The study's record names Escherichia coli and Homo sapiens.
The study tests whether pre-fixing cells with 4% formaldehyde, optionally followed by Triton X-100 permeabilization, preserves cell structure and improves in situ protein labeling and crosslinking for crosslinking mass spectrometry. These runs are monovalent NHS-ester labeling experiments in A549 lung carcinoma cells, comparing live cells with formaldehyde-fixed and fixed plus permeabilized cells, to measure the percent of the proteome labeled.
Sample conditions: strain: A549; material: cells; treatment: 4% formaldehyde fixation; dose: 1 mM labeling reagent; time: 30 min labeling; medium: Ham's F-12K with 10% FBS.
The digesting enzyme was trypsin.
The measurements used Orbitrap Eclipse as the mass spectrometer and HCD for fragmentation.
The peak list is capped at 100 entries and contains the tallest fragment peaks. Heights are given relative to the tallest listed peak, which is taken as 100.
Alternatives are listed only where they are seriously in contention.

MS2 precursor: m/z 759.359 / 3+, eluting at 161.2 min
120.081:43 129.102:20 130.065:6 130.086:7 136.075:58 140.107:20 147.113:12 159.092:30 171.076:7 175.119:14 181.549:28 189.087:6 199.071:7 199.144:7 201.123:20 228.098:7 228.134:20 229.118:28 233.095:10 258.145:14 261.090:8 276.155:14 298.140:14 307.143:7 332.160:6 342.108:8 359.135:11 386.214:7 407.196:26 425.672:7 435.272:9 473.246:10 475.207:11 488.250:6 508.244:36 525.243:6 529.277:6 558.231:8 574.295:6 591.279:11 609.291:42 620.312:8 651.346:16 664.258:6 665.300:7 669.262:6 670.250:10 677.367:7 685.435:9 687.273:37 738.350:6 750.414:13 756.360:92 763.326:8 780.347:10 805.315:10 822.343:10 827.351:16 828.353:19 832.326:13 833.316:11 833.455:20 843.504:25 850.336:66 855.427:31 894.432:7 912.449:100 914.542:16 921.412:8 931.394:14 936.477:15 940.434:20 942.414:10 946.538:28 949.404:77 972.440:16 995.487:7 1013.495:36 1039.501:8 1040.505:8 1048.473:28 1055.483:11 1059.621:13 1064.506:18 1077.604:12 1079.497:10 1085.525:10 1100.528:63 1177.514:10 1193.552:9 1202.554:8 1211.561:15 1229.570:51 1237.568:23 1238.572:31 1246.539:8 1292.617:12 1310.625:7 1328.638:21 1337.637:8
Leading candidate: DHPVFC(cam)ALVN(deam)GEGEVTDFLR 0.90
Modified residues: carbamidomethylation on C6 and deamidation on N10
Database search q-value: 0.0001
Protein: Transcription elongation factor SPT6 (SUPT6H, Q7KZ85)
Protein's organism: Homo sapiens
Order not fixed by the main ion series: D1-A7, N10-G11, G13-E14, T16-D17, F18-L19
Matched peaks: 175.119 y1, 435.272 y3, 651.346 y5, 750.414 y6, 936.477 y8, 1237.568 y11, 827.351 b7, 940.434 b8, 1039.501 b9, 1211.561 b11, 921.412 b17^2, 120.081 imm(F), 1040.505 b9 M+1, 1238.572 y11 M+1